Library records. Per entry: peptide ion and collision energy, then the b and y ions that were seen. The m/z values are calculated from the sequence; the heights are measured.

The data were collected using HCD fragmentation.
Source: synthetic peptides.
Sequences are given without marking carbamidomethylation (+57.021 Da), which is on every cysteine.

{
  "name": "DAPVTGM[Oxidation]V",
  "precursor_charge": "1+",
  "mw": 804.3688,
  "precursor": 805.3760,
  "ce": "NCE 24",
  "peakList": {"265.122": [4, "y2"],"284.124": [4, "b3"],"322.143": [4, "y3"],"383.193": [5, "b4"],"423.191": [32, "y4"],"484.240": [12, "b5"],"522.259": [1, "y5"],"541.262": [5, "b6"],"619.312": [100, "y6"],"688.297": [17, "b7"],"690.349": [1, "y7"]}
}

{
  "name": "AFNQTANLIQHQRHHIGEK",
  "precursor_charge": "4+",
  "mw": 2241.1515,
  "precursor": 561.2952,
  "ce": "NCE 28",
  "peakList": {"147.113": [20, "y1"],"219.113": [37, "b2"],"333.177": [6, "y3"],"360.693": [3, "y6++"],"537.294": [19, "y13+++"],"571.302": [13, "y9++"],"594.655": [58, "y15+++"],"635.332": [31, "y10++"],"637.335": [33, "b16+++"],"637.342": [33, "y16+++"],"656.342": [7, "b17+++"],"675.356": [100, "y17+++"],"691.874": [31, "y11++"],"748.416": [18, "y12++"],"805.437": [39, "y13++"],"840.956": [35, "y14++"],"860.426": [5, "b8"],"891.480": [74, "y15++"]}
}

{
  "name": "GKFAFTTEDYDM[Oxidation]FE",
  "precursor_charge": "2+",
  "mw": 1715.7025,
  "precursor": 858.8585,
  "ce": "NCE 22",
  "peakList": {"148.060": [9, "y1"],"186.124": [15, "b2"],"295.129": [100, "y2"],"333.192": [6, "b3"],"404.229": [28, "b4"],"442.164": [26, "y3"],"551.298": [41, "b5"],"557.191": [18, "y4"],"638.280": [11, "b11++"],"652.345": [25, "b6"],"711.798": [42, "b12++"],"720.255": [12, "y5"],"753.393": [12, "b7"],"785.332": [36, "b13++"],"835.281": [14, "y6"],"882.436": [20, "b8"],"964.324": [11, "y7"],"997.463": [14, "b9"],"1065.372": [17, "y8"],"1160.526": [19, "b10"],"1166.419": [21, "y9"],"1275.553": [20, "b11"],"1313.488": [10, "y10"],"1384.525": [4, "y11"],"1422.588": [44, "b12"],"1531.593": [4, "y12"],"1569.657": [3, "b13"]}
}

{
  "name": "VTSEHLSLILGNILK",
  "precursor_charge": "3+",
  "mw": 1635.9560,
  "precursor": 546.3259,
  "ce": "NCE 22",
  "peakList": {"147.113": [7, "y1"],"201.123": [29, "b2"],"329.218": [24, "y6++"],"377.690": [5, "b7++"],"385.760": [13, "y7++"],"434.232": [32, "b8++"],"490.774": [31, "b9++"],"544.345": [89, "y5"],"547.316": [25, "b10++"],"610.890": [5, "y11++"],"657.429": [96, "y6"],"667.341": [4, "b6"],"689.390": [4, "b13++"],"718.927": [100, "y13++"],"754.373": [20, "b7"],"769.451": [81, "y14++"],"770.513": [25, "y7"],"867.457": [44, "b8"],"970.630": [5, "y9"],"980.541": [35, "b9"]}
}